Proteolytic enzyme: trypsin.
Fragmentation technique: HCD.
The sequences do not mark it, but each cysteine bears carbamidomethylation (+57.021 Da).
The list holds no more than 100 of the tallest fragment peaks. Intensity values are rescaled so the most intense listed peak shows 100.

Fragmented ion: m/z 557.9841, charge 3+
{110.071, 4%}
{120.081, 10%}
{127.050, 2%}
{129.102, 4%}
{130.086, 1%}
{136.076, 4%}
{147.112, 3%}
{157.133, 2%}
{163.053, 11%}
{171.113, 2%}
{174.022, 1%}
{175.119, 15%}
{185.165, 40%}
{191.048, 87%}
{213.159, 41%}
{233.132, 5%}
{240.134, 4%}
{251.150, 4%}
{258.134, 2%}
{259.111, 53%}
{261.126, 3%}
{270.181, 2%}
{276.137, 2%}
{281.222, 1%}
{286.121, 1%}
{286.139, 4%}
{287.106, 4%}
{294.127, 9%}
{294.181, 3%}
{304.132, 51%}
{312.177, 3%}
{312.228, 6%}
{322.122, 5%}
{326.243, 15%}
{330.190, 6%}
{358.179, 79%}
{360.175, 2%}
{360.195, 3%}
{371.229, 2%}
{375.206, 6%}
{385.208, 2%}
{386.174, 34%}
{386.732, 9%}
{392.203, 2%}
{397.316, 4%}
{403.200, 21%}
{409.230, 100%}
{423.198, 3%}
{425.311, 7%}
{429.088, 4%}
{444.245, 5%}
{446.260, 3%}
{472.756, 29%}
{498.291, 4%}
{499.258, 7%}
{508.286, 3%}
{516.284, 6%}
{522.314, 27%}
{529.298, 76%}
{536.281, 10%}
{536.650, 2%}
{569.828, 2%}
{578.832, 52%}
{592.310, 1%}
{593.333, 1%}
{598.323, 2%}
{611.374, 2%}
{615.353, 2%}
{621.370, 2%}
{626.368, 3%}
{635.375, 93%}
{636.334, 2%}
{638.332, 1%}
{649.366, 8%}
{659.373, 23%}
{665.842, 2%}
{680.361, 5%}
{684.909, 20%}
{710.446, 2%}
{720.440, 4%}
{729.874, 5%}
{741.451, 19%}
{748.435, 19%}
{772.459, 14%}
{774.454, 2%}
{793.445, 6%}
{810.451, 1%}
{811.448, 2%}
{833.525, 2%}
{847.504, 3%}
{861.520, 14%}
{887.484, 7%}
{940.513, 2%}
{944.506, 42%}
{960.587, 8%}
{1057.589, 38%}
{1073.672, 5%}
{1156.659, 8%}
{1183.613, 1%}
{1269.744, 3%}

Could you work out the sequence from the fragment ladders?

The precursor at m/z 557.9841, charge 3+, has a neutral mass of 1670.930 Da.

From the C-terminus, the y series, with water plus one proton (19.018) as its origin:
y1 175.119: +156.101 = R
y2 312.177: +137.058 = H
y3 409.230: +97.053 = P
y4 522.314: +113.084 = L/I
y5 659.373: +137.059 = H
y6 772.459: +113.086 = L/I
y7 887.484: +115.025 = D
y8 944.506: +57.022 = G
y9 1057.589: +113.083 = L/I
y10 1156.659: +99.070 = V
y11 1269.744: +113.085 = L/I
Remainder from the last y ion to MH+: 402.19 = residues left unassigned

The b series is read from the N-terminus and starts from a proton (1.007):
b1 191.048: +190.041 = M(+15.99) with the terminal +43.01
b2 304.132: +113.084 = L/I
b3 403.200: +99.068 = V
b4 516.284: +113.084 = L/I
b5 615.353: +99.069 = V

The peptide comes out as [Carbamyl]-M[Oxidation]LVLVLGDLHIPHR, calculated mass 1670.929 Da. The steps do not tell L from I, so the letters chosen there are not shown by the ladders.

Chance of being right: 99%
Peak assignments: 175.119 [y1] | 312.177 [y2] | 409.230 [y3] | 522.314 [y4] | 659.373 [y5] | 330.190 [y5 2+] | 772.459 [y6] | 386.732 [y6 2+] | 887.484 [y7] | 444.245 [y7 2+] | 944.506 [y8] | 472.756 [y8 2+] | 1057.589 [y9] | 529.298 [y9 2+] | 1156.659 [y10] | 578.832 [y10 2+] | 1269.744 [y11] | 635.375 [y11 2+] | 684.909 [y12 2+] | 741.451 [y13 2+] | 191.048 [b1] | 304.132 [b2] | 403.200 [b3] | 516.284 [b4] | 615.353 [b5] | 392.203 [y3-NH3] | 569.828 [y10-H2O 2+] | 626.368 [y11-H2O 2+] | 240.134 [b2-CH4SO] | 286.121 [b2-H2O] | 163.053 [a1] | 276.137 [a2] | 375.206 [a3] | 536.650 [p-CH4SO 3+] | 171.113 [internal LG] | 185.165 [internal LV-CO] | 213.159 [internal LV] | 251.150 [internal LH] | 270.181 [internal VLG] | 286.139 [internal LGD] | 312.228 [internal VLV] | 326.243 [internal LVL] | 385.208 [internal VLGD] | 423.198 [internal GDLH] | 425.311 [internal LVLV] | 110.071 [imm H]